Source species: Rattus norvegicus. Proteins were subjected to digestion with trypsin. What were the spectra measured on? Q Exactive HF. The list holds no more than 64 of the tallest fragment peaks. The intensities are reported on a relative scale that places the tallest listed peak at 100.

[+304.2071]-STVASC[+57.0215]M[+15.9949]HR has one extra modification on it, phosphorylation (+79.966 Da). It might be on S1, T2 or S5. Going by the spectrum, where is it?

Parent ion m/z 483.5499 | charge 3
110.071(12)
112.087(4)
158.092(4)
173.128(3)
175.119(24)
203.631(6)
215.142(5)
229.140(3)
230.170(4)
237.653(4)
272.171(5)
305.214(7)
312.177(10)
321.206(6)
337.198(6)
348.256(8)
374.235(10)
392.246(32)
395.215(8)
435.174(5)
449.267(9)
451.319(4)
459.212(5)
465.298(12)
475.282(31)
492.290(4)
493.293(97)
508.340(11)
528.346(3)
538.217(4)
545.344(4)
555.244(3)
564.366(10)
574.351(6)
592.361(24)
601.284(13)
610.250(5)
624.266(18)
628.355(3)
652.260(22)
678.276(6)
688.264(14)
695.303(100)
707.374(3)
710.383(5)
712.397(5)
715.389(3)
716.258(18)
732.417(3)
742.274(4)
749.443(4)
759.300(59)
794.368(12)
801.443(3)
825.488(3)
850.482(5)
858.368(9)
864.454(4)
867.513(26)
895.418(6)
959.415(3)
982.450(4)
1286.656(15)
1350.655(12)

The modified residue is S5: [+304.2071]-STVAS[+79.9663]C[+57.0215]M[+15.9949]HR. Supporting ion data: b2 at 493.293 and b3 at 592.361. Fit: S5, not T2. For b1 at 392.246, b2 at 493.293 and b3 at 592.361, S5 gives a match and placement on S1 gives none.

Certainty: 0.99
Peaks accounted for: imm(H) 110.071; imm(R-NH3) 112.087; y1-NH3 158.092; y1 175.119; intact tag 305.214; y2 312.177; b1 392.246; y3-CH4SO 395.215; y3 459.212; a2 465.298; b2-H2O 475.282; b2 493.293; y4-CH4SO 555.244; a3 564.366; b3-H2O 574.351; b3 592.361; y5-H3PO4 688.264; b5-H3PO4 732.417; y6-H3PO4 759.300; y7-H3PO4 858.368; y8-H3PO4 959.415